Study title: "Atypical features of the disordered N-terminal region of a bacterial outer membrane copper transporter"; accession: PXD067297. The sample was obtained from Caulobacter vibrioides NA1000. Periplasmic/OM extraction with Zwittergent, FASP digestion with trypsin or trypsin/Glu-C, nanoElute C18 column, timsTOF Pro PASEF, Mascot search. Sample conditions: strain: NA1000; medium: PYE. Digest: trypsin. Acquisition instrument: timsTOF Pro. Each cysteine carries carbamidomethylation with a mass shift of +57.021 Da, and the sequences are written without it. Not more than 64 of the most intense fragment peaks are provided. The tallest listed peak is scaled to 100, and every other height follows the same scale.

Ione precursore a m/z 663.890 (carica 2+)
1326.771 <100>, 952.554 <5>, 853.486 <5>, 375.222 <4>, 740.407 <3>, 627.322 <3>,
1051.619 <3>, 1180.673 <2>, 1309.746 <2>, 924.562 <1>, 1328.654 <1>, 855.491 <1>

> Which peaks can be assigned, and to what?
{"375.222": "y3", "627.322": "b6", "740.407": "b7", "853.486": "b8", "952.554": "b9", "1051.619": "b10", "1180.673": "b11", "855.491": "y8-NH3", "924.562": "a9", "1326.771": "p"}

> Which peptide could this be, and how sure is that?
- RVQAGDLLVVEK	confident, 99%